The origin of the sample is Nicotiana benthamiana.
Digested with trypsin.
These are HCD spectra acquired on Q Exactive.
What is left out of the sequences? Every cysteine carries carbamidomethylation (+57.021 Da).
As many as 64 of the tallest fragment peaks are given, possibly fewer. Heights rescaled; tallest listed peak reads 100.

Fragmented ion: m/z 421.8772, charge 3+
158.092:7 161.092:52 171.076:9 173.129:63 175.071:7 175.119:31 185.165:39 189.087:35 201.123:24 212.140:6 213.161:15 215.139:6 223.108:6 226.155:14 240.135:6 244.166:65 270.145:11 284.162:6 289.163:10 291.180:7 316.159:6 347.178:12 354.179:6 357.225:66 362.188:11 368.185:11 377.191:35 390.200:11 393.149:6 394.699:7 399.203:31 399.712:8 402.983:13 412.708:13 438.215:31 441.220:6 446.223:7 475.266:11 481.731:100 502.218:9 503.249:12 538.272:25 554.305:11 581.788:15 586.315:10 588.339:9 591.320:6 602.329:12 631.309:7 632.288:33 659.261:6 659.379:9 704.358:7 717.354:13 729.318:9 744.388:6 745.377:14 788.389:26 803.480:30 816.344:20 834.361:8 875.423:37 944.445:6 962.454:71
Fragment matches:
y4: 446.223
y5 +R: 602.329
y6 +D: 717.354
y7 +A: 788.389
y7++: 394.699
y8 +S: 875.423
y8++: 438.215
y9 +S: 962.454
y9++: 481.731
y10++ +I: 538.272
y11++ +S: 581.788
b2 +TS: 189.087
y9-H2O: 944.445
b2-H2O: 171.076
b3-H2O: 284.162
a2: 161.092
Suggested sequence: TSISSADRPSDK (secure)
Elemental formula: C50H86N16O22
Monoisotopic mass: 1262.6103 Da
Precursor mass error: -0.4 ppm
Share of listed intensity explained: 37%
Backbone bonds with an ion: 8 of 11
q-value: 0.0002
Protein: Peptidyl-prolyl cis-trans isomerase (LOC107817709, A0A1S4CDN0)
Measured neutral mass: 1262.610 Da
Order not fixed by the main ion series: P9-K12